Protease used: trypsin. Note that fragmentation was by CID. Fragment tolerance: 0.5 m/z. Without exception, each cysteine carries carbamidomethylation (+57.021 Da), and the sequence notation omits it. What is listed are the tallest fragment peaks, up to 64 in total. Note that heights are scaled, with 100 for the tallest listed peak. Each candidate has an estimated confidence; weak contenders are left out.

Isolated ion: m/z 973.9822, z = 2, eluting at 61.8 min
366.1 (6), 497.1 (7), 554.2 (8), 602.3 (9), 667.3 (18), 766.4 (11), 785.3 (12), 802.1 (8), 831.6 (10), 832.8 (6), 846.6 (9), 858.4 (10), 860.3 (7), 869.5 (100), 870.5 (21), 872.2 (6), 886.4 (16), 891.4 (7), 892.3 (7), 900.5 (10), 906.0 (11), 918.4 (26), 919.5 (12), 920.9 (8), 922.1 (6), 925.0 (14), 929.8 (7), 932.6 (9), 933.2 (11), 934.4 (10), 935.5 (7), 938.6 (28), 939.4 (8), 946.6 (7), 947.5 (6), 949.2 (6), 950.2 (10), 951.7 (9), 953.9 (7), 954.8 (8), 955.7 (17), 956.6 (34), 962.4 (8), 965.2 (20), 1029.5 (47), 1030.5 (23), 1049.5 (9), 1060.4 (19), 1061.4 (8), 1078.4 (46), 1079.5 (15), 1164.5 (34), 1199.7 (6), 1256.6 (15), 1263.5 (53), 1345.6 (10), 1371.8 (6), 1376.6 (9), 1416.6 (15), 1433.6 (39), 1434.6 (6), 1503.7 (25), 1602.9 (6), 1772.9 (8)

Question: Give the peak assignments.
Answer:
| m/z | ion |
|---|---|
| 602.3 | y(5)+ |
| 869.5 | y(8)+ +PGL |
| 1029.5 | y(9)+ +C |
| 1199.7 | y(11)+ +GL |
| 1256.6 | y(12)+ +G |
| 1416.6 | y(13)+ +C |
| 1503.7 | y(14)+ +S |
| 1602.9 | y(15)+ +V |
| 802.1 | y(15)++ |
| 858.4 | y(16)++ +I |
| 938.6 | y(17)++ +C |
| 918.4 | b(9)+ |
| 1078.4 | b(10)+ +C |
| 1345.6 | b(13)+ +PGL |
| 1772.9 | b(17)+ |
| 900.5 | b(9)-H2O+ |
| 1060.4 | b(10)-H2O+ |
| 965.2 | prec-H2O++ |
| 870.5 | y(8)+ M+1 |
| 919.5 | b(9)+ M+1 |
| 1030.5 | y(9)+ M+1 |
| 1061.4 | b(10)-H2O+ M+1 |
| 1079.5 | b(10)+ M+1 |

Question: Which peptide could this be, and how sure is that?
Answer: ACIVSCGGLCPGLNTVIR (0.99)

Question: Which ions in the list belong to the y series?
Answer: y5, y8, y9, y11, y12, y13, y14, y15, y16 and y17.

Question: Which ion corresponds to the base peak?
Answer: That's y(8)+ at m/z 869.5, in other words the last 8 residues (PGLNTVIR), charge 1+.

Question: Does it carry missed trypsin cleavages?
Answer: It has none.